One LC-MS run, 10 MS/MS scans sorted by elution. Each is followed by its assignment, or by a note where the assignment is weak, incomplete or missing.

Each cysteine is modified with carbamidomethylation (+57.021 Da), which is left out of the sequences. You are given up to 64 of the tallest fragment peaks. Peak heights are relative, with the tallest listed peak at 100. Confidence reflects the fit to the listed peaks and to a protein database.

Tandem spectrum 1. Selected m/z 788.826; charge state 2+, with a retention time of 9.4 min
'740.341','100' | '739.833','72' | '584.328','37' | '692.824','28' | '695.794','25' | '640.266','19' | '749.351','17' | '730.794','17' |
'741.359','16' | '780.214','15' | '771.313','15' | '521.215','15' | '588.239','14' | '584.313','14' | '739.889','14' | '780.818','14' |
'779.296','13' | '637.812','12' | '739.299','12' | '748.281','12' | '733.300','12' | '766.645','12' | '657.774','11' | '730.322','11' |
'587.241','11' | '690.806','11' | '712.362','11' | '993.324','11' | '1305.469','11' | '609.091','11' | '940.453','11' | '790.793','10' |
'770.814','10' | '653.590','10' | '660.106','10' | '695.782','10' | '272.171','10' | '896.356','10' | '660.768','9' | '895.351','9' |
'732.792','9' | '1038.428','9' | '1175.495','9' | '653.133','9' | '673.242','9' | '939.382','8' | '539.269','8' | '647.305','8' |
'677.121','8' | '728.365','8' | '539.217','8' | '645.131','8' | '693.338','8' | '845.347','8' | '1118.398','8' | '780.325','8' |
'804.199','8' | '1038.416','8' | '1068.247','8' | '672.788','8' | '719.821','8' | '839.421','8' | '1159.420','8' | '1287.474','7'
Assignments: 272.171: y2 | 584.313: y5 | 1038.428: y9 | 1175.495: y10 | 588.239: y10^2 | 695.794: y13^2 | 539.217: b6 | 640.266: b7 | 993.324: b10 | 1305.469: b13 | 733.300: y6-H2O | 940.453: y9-H3PO4 | 521.215: b6-H2O | 895.351: b10-H3PO4 | 1159.420: b12-H2O | 1287.474: b13-H2O | 739.833: parent-H3PO4^2 | 780.325: parent-NH3^2 | 740.341: parent-H3PO4^2+i | 896.356: b10-H3PO4+i
Putative peptide: ADAGSHTEGS(ph)PSQPR
Certainty: 70%
Alternative assignments: ADAGSHT(ph)EGSPSQPR, 15%

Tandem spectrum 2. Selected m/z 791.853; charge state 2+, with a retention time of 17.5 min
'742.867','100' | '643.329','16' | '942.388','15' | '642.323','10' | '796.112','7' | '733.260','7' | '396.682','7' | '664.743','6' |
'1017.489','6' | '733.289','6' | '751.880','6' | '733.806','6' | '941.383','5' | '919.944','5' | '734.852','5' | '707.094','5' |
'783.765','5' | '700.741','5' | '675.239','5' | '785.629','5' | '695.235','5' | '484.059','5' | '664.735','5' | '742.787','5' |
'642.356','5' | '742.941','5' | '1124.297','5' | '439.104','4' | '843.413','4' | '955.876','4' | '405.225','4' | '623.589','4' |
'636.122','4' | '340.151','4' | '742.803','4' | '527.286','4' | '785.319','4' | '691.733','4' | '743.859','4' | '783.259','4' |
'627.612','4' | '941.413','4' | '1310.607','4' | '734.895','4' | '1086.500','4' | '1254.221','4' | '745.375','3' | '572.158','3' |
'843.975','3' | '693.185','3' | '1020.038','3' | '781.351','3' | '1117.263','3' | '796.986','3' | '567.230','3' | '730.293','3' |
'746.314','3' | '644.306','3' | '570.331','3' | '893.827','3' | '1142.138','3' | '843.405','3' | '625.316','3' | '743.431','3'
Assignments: 567.230: y4 | 730.293: y5 | 941.383: y7 | 527.286: b4 | 642.323: b5 | 843.413: y7-H3PO4 | 1310.607: b11-H3PO4 | 742.867: parent-H3PO4^2
Putative peptide: RLQEDPNYS(ph)PQR
Certainty: 90%
Molecular formula: C63H100N21O25P

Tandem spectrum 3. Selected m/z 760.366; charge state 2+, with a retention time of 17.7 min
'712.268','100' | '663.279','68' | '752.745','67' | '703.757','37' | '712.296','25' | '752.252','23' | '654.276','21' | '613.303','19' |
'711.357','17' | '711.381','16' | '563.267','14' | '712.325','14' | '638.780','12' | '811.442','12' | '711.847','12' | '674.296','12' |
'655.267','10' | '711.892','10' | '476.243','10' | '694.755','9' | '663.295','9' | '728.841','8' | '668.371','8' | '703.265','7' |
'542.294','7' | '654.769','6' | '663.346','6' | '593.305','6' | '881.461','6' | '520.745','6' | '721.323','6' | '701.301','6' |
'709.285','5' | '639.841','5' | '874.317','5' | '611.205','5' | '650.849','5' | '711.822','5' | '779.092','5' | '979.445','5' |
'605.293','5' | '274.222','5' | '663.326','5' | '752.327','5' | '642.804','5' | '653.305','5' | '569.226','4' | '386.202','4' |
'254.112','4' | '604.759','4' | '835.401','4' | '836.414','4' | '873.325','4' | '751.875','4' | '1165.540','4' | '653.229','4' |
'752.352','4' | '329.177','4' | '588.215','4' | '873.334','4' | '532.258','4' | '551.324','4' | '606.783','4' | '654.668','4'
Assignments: 811.442: y8 | 542.294: b5 | 709.285: b6 | 711.381: parent-H3PO4^2
Putative peptide: DANIKS(ph)PTAQAAPR
Certainty: 60%

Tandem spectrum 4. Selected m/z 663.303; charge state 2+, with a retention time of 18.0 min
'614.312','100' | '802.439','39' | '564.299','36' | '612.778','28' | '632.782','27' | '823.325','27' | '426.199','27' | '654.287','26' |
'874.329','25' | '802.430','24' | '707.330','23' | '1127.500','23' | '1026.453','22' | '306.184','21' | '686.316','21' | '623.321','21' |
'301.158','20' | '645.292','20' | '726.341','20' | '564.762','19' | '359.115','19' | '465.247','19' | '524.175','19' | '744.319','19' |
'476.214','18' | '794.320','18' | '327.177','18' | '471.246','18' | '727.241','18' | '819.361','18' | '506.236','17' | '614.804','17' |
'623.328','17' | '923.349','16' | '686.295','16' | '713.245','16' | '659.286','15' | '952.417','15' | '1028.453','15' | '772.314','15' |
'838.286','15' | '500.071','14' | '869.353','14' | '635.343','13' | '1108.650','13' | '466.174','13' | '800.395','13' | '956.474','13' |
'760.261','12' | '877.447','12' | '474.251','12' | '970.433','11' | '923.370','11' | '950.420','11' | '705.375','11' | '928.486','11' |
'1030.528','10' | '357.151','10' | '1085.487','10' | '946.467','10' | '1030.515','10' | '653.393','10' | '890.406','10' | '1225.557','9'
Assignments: 705.375: y7 | 802.430: y8 | 1026.453: y10 | 1127.500: y11 | 612.778: y12^2 | 524.175: b5 | 476.214: y9-H2O^2 | 426.199: b5-H3PO4 | 614.312: parent-H3PO4^2
Putative peptide: TPTGS(ph)PATEVSAK
Certainty: 90%
Molecular formula: C52H89N14O24P

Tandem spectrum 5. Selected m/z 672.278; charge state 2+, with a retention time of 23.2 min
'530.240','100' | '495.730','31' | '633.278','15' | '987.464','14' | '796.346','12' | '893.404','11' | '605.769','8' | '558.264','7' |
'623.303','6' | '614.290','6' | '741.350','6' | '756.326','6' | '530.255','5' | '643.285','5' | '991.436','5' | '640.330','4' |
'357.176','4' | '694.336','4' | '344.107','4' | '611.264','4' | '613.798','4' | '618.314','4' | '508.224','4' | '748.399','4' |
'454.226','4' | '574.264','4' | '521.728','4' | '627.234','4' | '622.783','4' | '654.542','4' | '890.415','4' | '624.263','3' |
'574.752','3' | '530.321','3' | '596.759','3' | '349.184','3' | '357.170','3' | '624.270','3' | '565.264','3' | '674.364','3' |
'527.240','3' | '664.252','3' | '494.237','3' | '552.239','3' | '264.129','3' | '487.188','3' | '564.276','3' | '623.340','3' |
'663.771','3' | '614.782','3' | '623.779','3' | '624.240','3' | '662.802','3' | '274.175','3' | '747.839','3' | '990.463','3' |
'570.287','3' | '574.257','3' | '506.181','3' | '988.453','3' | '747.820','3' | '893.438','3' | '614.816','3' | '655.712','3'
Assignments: 349.184: y3 | 611.264: y5 | 796.346: y7 | 893.404: y8 | 990.463: y9 | 495.730: y9^2 | 530.240: y10-H3PO4^2 | 564.276: b6-H3PO4 | 663.771: parent-NH3^2
Putative peptide: VSS(ph)PPNAMMSSR
Certainty: 90%
Alternative assignments: VS(ph)SPPNAMMSSR, 5%
Molecular formula: C50H87N16O21PS2

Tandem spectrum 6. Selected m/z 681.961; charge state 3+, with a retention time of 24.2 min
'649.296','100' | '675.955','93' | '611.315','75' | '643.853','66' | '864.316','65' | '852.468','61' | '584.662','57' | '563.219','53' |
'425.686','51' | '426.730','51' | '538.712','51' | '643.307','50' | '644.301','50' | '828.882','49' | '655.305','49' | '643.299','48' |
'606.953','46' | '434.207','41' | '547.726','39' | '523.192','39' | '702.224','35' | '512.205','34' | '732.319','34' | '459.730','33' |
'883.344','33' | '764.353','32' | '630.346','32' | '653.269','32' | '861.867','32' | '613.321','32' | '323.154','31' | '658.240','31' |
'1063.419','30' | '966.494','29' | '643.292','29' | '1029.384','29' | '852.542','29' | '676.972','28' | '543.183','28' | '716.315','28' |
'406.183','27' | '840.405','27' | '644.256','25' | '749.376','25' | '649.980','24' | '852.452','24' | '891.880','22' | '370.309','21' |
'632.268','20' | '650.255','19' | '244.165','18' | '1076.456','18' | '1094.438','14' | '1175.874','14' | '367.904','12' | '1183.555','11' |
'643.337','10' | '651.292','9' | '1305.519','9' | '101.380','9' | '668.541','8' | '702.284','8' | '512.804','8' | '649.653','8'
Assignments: 244.165: y2 | 611.315: y5 | 852.452: y7 | 426.730: y7^2 | 632.268: y10^2 | 732.319: y12^2 | 1305.519: b11 | 840.405: y15-H3PO4^2 | 563.219: b5-H2O | 650.255: b6-H2O | 425.686: b8-H3PO4^2 | 523.192: b9-H2O^2 | 1094.438: b10-H3PO4 | 547.726: b10-H3PO4^2 | 644.256: b11-H2O^2 | 649.296: parent-H3PO4^3 | 675.955: parent-H2O^3
Putative peptide: EHGQESLS(ph)DELQETHPK
Certainty: 55%
Alternative assignments: EHGQES(ph)LSDELQETHPK, 40%

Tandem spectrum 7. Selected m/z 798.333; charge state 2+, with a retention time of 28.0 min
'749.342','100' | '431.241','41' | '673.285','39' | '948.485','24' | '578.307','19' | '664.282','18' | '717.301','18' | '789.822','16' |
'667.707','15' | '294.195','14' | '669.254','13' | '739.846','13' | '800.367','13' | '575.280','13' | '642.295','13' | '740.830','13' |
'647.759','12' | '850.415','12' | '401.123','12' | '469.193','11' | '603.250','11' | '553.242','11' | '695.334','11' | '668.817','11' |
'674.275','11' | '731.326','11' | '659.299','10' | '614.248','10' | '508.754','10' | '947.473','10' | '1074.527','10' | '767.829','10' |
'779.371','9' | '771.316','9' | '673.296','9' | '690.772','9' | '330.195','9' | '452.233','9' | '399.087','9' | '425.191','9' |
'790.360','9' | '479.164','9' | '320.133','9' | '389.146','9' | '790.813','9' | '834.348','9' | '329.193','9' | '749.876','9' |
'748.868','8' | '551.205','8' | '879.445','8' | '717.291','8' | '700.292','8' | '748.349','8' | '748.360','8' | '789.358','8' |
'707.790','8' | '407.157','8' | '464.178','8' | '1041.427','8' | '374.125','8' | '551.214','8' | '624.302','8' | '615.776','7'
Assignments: 431.241: y3 | 578.307: y4 | 779.371: y6 | 850.415: y7 | 947.473: y8 | 673.285: y12^2 | 508.754: y9-H3PO4^2 | 624.302: y12-H3PO4^2 | 664.282: y12-H2O^2 | 707.790: y13-H2O^2 | 407.157: b4-H2O | 464.178: b5-H2O | 551.214: b6-H3PO4 | 749.342: parent-H3PO4^2 | 789.822: parent-NH3^2
Putative peptide: YSSSGS(ph)PANSFHFK
Certainty: 70%
Alternative assignments: YSSS(ph)GSPANSFHFK, 15%; YSS(ph)SGSPANSFHFK, 10%

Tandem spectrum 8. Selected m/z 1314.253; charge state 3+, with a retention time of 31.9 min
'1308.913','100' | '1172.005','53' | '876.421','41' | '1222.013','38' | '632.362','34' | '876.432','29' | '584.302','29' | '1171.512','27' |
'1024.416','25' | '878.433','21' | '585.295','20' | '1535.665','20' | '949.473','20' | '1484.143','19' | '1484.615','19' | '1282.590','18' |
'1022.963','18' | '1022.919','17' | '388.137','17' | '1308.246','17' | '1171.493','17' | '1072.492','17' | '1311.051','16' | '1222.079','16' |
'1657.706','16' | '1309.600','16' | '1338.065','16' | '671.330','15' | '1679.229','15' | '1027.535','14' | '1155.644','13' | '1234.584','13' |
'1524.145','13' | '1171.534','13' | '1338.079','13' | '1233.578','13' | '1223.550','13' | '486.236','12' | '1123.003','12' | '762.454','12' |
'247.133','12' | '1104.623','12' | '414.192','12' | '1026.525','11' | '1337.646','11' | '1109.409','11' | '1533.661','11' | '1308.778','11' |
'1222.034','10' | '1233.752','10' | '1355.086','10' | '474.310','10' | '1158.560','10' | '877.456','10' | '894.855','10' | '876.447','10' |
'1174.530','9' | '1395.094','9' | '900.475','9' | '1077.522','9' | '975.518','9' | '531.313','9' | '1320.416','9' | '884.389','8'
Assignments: 531.313: y5 | 632.362: y6 | 876.432: y8 | 975.518: y9 | 1233.578: y11 | 1022.919: y17^2 | 1171.493: y20^2 | 1222.013: y21^2 | 1679.229: y29^2 | 414.192: b4 | 584.302: b6 | 671.330: b7 | 1026.525: b10 | 1308.246: parent-H2O^3 | 388.137: internal-EEE | 1027.535: b10+i | 1234.584: y11+i
Putative peptide: VQGEAVSNIQENTQTPTVQEES(ph)EEEEVDETGVEVK
Certainty: 80%
Alternative assignments: VQGEAVSNIQENTQTPT(ph)VQEESEEEEVDETGVEVK, 5%

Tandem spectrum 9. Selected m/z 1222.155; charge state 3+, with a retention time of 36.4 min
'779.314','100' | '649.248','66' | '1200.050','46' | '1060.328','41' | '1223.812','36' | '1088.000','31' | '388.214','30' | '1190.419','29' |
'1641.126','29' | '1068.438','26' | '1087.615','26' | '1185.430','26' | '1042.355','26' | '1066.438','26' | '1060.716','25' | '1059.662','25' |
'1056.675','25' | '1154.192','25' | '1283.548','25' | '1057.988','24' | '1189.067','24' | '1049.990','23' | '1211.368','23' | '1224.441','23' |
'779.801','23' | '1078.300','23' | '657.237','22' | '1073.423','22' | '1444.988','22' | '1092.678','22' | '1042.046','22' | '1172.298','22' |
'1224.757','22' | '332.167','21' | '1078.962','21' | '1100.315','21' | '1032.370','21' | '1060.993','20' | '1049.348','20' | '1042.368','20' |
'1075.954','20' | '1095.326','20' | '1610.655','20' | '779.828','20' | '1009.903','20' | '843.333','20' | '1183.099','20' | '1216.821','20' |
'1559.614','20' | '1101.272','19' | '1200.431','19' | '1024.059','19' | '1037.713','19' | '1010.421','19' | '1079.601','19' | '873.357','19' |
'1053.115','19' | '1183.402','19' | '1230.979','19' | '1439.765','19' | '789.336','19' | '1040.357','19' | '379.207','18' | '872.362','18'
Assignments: 388.214: y4 | 1200.431: y11 | 649.248: y12^2 | 779.314: y14^2 | 843.333: y15^2 | 1073.423: y20^2 | 1230.979: y23^2 | 332.167: b3 | 1183.402: y11-NH3
Putative peptide: SMLDAGPDSWGSDAEQSTSGQPYPTS(ph)DQEGDPGSK
Certainty: 40%
Alternative assignments: SMLDAGPDSWGSDAEQSTSGQPYPT(ph)SDQEGDPGSK, 15%

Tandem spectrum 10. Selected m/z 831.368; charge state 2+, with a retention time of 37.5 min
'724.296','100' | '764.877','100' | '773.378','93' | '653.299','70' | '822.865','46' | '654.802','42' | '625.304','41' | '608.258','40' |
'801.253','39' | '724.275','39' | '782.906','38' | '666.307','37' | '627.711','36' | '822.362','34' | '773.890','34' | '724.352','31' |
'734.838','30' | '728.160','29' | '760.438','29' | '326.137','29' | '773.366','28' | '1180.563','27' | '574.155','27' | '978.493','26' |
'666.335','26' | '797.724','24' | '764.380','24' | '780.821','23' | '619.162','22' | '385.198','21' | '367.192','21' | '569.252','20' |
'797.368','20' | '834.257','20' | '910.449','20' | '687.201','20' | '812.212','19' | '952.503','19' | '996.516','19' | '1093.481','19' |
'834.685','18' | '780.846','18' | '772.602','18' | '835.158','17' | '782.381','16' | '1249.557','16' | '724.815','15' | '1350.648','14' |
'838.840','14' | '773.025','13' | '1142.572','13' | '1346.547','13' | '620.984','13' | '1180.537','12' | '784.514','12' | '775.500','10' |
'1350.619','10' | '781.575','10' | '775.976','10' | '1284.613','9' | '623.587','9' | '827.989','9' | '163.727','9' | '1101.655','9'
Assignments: 569.252: y5 | 797.368: y7 | 910.449: y8 | 1346.547: y12 | 724.296: y13^2 | 780.846: y14^2 | 1093.481: b10 | 782.381: parent-H3PO4^2 | 822.362: parent-H2O^2 | 822.865: parent-NH3^2
Putative peptide: TLTS(ph)PGDLDIYSGDK
Certainty: 85%
Molecular formula: C68H109N16O30P

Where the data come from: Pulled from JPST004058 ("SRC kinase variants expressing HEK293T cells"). Sample from Homo sapiens. Sample details: strain: HEK293T; material: cell lysate; extract: TiO2 phosphopeptide enrichment; genotype: GFP only (control). Protein digestion was performed with trypsin.